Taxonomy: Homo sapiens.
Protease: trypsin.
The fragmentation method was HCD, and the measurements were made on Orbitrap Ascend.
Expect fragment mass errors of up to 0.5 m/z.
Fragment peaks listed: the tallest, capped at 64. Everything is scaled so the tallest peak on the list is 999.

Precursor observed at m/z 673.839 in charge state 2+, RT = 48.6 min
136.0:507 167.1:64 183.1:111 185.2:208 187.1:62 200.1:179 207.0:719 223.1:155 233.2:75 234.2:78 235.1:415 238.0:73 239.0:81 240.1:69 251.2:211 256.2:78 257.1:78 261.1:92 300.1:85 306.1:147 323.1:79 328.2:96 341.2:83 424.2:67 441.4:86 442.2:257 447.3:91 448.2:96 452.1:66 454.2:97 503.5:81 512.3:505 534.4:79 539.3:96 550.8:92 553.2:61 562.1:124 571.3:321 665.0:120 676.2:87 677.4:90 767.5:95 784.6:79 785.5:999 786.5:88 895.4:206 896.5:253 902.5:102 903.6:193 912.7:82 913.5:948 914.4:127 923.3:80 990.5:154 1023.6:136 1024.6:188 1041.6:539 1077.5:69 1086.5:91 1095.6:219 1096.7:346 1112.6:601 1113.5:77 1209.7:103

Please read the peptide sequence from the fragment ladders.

The precursor has m/z 673.839 and charge 2+, which gives a neutral mass of 1345.663 Da.

y ladder, read from the C-terminal end, beginning with water plus a proton (19.018):
y ion 185.2: +166.2 = a stretch that the mass alone does not identify
y ion 256.2: +71.0 = A
y ion 442.2: +186.0 = W
y ion 571.3: +129.1 = E
y ion 785.5: +214.2 = a gap consistent with D + V, or L/I + T
y ion 913.5: +128.0 = K/Q
y ion 1041.6: +128.1 = K/Q
y ion 1112.6: +71.0 = A
From the final y ion to the whole peptide (MH+): 234.1 = a gap consistent with A + Y, or F + S, or H + P, or M(+15.99) + S

b ions read from the N-terminal end; the starting point is a proton (1.007):
b2 235.1: +234.1 = a gap consistent with A + Y, or F + S, or H + P, or M(+15.99) + S
b3 306.1: +71.0 = A

That gives <234.1>A(K/Q)(K/Q)<214.2>EWA<166.2>; these steps do not settle the rest.

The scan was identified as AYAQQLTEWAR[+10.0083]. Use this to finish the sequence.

AY weighs 234.100, for the gap of 234.1.
LT weighs 214.132, for the gap of 214.2.
R[+10.0083] weighs 166.109, for the gap of 166.2.
Its calculated mass is 1345.665 Da, and the precursor gives 1345.663.

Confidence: 0.99
Ions assigned: 185.2 is y1+, 256.2 is y2+, 442.2 is y3+, 571.3 is y4+, 785.5 is y6+, 913.5 is y7+, 1041.6 is y8+, 1112.6 is y9+, 235.1 is b2+, 306.1 is b3+, 167.1 is y1-H2O+, 238.0 is y2-H2O+, 424.2 is y3-H2O+, 553.2 is y4-H2O+, 767.5 is y6-H2O+, 896.5 is y7-NH3+, 1023.6 is y8-H2O+, 512.3 is y8-H2O++, 1095.6 is y9-NH3+, 207.0 is a2+, 534.4 is a5+, 665.0 is prec-H2O++, 136.0 is immonium Y, 786.5 is y6+ isotope, 914.4 is y7+ isotope, 1113.5 is y9+ isotope